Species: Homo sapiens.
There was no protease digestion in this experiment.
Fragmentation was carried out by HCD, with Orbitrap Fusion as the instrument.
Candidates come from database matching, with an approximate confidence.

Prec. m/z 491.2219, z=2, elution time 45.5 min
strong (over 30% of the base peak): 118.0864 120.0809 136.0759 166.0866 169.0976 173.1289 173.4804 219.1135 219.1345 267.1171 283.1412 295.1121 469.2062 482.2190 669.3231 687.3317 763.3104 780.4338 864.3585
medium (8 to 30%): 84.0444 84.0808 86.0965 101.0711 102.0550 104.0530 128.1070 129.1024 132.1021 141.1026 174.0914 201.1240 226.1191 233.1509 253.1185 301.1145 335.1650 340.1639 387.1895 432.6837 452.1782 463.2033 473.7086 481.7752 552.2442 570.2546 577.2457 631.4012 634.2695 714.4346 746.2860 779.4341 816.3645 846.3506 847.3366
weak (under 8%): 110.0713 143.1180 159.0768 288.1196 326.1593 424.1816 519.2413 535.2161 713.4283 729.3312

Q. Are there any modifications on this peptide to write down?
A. No modifications to list.

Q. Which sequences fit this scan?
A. YMPANGETV, 0.99

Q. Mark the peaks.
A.
immonium E-H2O: 84.04
immonium E: 102.06
immonium M: 104.05
y1: 118.09
immonium Y: 136.08
PA-CO internal: 141.10
PA internal: 169.10
y2-H2O: 201.12
y2: 219.13
a2: 267.12
PAN internal: 283.14
GET internal: 288.12
b2: 295.11
NGE internal: 301.11
PANG internal: 340.16
y4-H2O: 387.19
b4: 463.20
PANGE internal: 469.21
precursor-H2O²⁺: 482.22
y5: 519.24
PANGET internal: 570.25
b5: 577.25
b6: 634.27
y7-H2O: 669.32
y7: 687.33
b7-NH3: 746.29
b7: 763.31
b8-H2O: 846.35
b8-NH3: 847.34
b8: 864.36

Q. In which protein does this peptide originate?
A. Integrator complex subunit 11 (INTS11, Q5TA45), residues 436 to 444.

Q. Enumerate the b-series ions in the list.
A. b2, b4, b5, b6, b7 and b8.

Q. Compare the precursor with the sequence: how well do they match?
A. The calculated m/z is 491.2209, so the error is +1.9 ppm.

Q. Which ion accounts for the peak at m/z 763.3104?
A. At m/z 763.3104: b7, corresponding to the first 7 residues (YMPANGE), charge 1+.